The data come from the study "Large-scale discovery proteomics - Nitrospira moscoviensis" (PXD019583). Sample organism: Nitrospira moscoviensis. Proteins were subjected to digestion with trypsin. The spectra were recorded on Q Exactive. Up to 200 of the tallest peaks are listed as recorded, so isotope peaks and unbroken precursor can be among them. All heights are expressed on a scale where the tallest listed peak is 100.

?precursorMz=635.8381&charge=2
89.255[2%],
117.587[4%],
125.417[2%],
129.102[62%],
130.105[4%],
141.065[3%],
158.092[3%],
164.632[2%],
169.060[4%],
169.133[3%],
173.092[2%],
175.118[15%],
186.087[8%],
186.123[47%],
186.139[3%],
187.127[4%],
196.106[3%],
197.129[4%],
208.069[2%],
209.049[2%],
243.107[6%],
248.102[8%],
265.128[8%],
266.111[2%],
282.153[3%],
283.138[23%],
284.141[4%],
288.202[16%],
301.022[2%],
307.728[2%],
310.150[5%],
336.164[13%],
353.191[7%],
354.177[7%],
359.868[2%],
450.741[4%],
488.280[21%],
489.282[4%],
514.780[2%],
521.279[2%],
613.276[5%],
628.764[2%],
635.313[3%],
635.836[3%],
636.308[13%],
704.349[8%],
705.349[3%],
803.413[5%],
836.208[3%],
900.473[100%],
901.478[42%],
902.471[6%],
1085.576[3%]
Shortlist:
1. ANGKPVTDAEIR | 99%
Elemental formula: C53H91N17O19
Calculated monoisotopic mass: 1269.6677 Da
Bonds covered: 8 of 11
Organism: Nitrospira moscoviensis
Residues the ladder does not order: A1-N2, T7-D8, A9-E10
Marked peaks: y1 (175.118) | y2 (288.202) | y4 (488.280) | y6 (704.349) | y7 (803.413) | y8 (900.473) | y8²⁺ (450.741) | b2 (186.087) | b3 (243.107) | b2-NH3 (169.060) | b4-H2O (353.191) | b4-NH3 (354.177) | a2 (158.092) | precursor²⁺ (635.836) | PV-CO internal (169.133) | GK internal (186.123) | PV internal (197.129) | PVTDAE internal (613.276) | GK internal isotope (187.127) | y4 isotope (489.282) | y6 isotope (705.349) | y8 isotope (901.478)